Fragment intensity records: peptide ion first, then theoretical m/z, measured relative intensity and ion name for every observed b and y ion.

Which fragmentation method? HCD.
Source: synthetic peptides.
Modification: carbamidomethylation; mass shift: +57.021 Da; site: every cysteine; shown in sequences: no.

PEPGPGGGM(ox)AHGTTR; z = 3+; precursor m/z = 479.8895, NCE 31
175.119,3 <y1>;
227.103,47 <b2>;
276.167,1 <y2>;
286.151,3 <y5²⁺>;
377.214,1 <y3>;
381.177,2 <b4>;
423.698,2 <y8²⁺>;
434.236,13 <y4>;
452.209,7 <y9²⁺>;
480.719,15 <y10²⁺>;
529.246,64 <y11²⁺>;
557.757,60 <y12²⁺>;
571.295,7 <y5>;
606.283,100 <y13²⁺>;
642.332,4 <y6>;
846.389,2 <y8>;
903.410,2 <y9>;
960.432,2 <y10>;
1114.506,1 <y12>

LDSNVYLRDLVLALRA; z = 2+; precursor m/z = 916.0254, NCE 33
246.156,1 <y2>;
359.240,2 <y3>;
430.193,3 <b4>;
430.277,3 <y4>;
529.262,3 <b5>;
543.361,3 <y5>;
595.314,2 <b10²⁺>;
642.430,2 <y6>;
644.848,2 <b11²⁺>;
651.898,2 <y11²⁺>;
701.432,2 <y12²⁺>;
755.514,12 <y7>;
758.454,2 <y13²⁺>;
793.451,2 <b14²⁺>;
801.970,100 <y14²⁺>;
859.483,2 <y15²⁺>;
870.541,5 <y8>;
871.502,11 <b15²⁺>;
961.510,2 <b8>;
1076.537,8 <b9>;
1189.621,2 <b10>;
1288.690,4 <b11>;
1401.774,2 <b12>;
1472.811,3 <b13>;
1585.895,1 <b14>

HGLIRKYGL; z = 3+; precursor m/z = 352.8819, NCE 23
132.102,18 <y1>;
189.123,10 <y2>;
195.088,9 <b2>;
289.182,3 <b5²⁺>;
308.172,7 <b3>;
375.237,10 <y6²⁺>;
421.256,9 <b4>;
431.779,6 <y7²⁺>;
434.761,17 <b7²⁺>;
460.290,100 <y8²⁺>;
463.272,51 <b8²⁺>;
480.282,3 <y4>;
577.357,1 <b5>;
636.383,5 <y5>;
749.467,7 <y6>

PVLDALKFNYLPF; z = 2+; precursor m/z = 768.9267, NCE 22
166.086,2 <y1>;
197.128,5 <b2>;
263.139,100 <y2>;
310.213,4 <b3>;
376.223,4 <y3>;
425.239,3 <b4>;
496.277,2 <b5>;
581.319,3 <b10²⁺>;
609.361,9 <b6>;
637.861,6 <b11²⁺>;
686.387,3 <b12²⁺>;
737.456,1 <b7>;
884.524,2 <b8>;
998.567,2 <b9>;
1112.614,2 <y9>;
1161.630,4 <b10>;
1227.641,2 <y10>;
1274.714,44 <b11>;
1340.725,3 <y11>

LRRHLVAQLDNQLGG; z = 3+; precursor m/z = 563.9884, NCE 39
133.061,15 <y2>;
246.145,5 <y3>;
282.180,7 <b4²⁺>;
338.722,3 <b5²⁺>;
388.256,5 <b6²⁺>;
423.775,15 <b7²⁺>;
426.294,3 <b3>;
487.804,60 <b8²⁺>;
544.346,15 <b9²⁺>;
601.859,100 <b10²⁺>;
603.273,3 <y6>;
658.881,50 <b11²⁺>;
722.910,29 <b12²⁺>

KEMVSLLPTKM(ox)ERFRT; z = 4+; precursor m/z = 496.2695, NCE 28
120.066,4 <y1>;
394.541,24 <y9³⁺>;
432.236,4 <y10³⁺>;
488.254,2 <b4>;
492.258,10 <y7²⁺>;
498.941,1 <y12³⁺>;
542.782,5 <y8²⁺>;
575.286,7 <b5>;
575.644,1 <y14³⁺>;
591.308,100 <y9²⁺>;
618.659,2 <y15³⁺>;
647.850,6 <y10²⁺>;
688.370,27 <b6>;
747.909,3 <y12²⁺>;
801.454,3 <b7>

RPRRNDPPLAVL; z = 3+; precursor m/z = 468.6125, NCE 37
132.102,28 <y1>;
231.170,9 <y2>;
254.161,3 <b2>;
283.685,17 <b4²⁺>;
340.707,11 <b5²⁺>;
398.220,100 <b6²⁺>;
410.262,1 <b3>;
495.273,2 <b8²⁺>;
512.344,2 <y5>;
551.815,22 <b9²⁺>;
587.334,44 <b10²⁺>;
609.397,11 <y6>;
636.868,4 <b11²⁺>;
680.406,2 <b5>;
795.433,25 <b6>

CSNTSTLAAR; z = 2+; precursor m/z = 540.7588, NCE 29
175.119,16 <y1>;
246.156,15 <y2>;
248.070,50 <b2>;
317.193,32 <y3>;
362.113,20 <b3>;
430.277,22 <y4>;
463.161,14 <b4>;
531.325,44 <y5>;
618.357,90 <y6>;
719.405,65 <y7>;
833.448,100 <y8>;
920.480,32 <y9>